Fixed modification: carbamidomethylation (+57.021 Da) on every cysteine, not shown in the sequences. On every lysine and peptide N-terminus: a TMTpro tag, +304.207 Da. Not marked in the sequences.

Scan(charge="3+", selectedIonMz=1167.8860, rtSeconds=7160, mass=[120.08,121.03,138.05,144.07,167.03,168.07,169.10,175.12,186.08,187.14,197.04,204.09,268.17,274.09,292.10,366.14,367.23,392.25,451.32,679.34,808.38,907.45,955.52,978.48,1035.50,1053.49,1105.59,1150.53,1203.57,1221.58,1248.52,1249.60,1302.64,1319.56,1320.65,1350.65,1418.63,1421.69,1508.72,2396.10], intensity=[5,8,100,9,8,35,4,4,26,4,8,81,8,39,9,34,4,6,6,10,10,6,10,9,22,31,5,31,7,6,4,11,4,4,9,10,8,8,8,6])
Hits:
  SPS(+79.97)QS(+79.97)SLPAVVVETFSATVN(+0.98)GAVEGSTTTGR [0.90]
Chemical formula: C136[13C]7H236N36[15N]2O59P2; Error: +2.2 ppm; Intensity explained: 35%; Protein match: Myc box-dependent-interacting protein 1 (Bin1, A0A8I5Y9B3); Location: 332-362; Observed mass: 3500.636 Da
Ions assigned: {"b7-H3PO4": 1053.49, "y12": 1150.53, "y11": 1035.50, "y13": 1249.60, "y8": 808.38, "y14": 1350.65, "y7": 679.34, "y10": 978.48, "b10-H3PO4": 1320.65, "int PAV": 268.17, "y15": 1421.69, "b10": 1418.63, "y16": 1508.72, "b1": 392.25, "y9": 907.45, "b9-H3PO4": 1221.58, "imm(F)": 120.08, "b9": 1319.56, "int PAVV": 367.23, "y1": 175.12, "b8": 1248.52}

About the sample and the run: Taxon: Rattus norvegicus. Sample conditions: material: hippocampus; time: young adult (8 weeks old at start); extract: phosphopeptide enrichment; tmt mix: ethanol gavage and water gavage rats; fraction: 10. Digestion: trypsin. Instrument of acquisition: Q Exactive HF.